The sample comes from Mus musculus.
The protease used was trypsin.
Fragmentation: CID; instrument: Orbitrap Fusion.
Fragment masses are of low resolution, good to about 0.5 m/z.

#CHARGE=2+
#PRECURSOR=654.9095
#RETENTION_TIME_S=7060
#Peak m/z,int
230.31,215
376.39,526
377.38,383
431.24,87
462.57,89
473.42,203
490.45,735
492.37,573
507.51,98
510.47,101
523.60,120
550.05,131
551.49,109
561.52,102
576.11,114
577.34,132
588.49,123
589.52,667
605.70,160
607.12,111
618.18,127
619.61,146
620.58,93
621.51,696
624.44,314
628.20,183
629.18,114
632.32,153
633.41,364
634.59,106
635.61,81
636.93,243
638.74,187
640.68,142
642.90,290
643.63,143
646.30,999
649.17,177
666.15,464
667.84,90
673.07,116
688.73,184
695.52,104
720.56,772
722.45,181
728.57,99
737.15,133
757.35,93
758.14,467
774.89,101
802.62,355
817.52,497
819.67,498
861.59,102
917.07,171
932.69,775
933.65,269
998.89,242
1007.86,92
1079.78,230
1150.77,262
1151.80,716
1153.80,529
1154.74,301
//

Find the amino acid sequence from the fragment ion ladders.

The precursor ion (m/z 654.9095, charge 2+) has a neutral mass of 1307.804 Da.

y series, reading in from the C-terminus, initial value water plus a proton (19.018):
y1 376.39: +357.37 = K(+229.16)
y2 507.51: +131.12 = M
y3 621.51: +114.00 = N
y4 720.56: +99.05 = V
y5 819.67: +99.11 = V
y6 932.69: +113.02 = L/I
Last y ion to MH+: 376.12 = F with the terminal +229.16

b series read N-terminus first; origin at a proton (1.007):
b2 490.45: +489.44 = possibly E + M, or F + L/I, or L/I + M(+15.99), or P + Y, after taking off the terminal +229.16
b3 589.52: +99.07 = V
b5 802.62: +213.10 = possibly G + R, or N + V
Gap from the last b ion to MH+ - H2O: 488.18 = possibly K(+229.16) + M

The match is (+229.16)-FLVVNMK(+229.16) (calculated mass 1307.804 Da). The ladders do not distinguish L from I.

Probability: 99%
Fragment assignments: 376.39 (y1); 490.45 (b2); 507.51 (y2); 561.52 (a3); 589.52 (b3); 621.51 (y3); 646.30 (precursor-H2O++); 720.56 (y4); 802.62 (b5); 819.67 (y5); 932.69 (y6)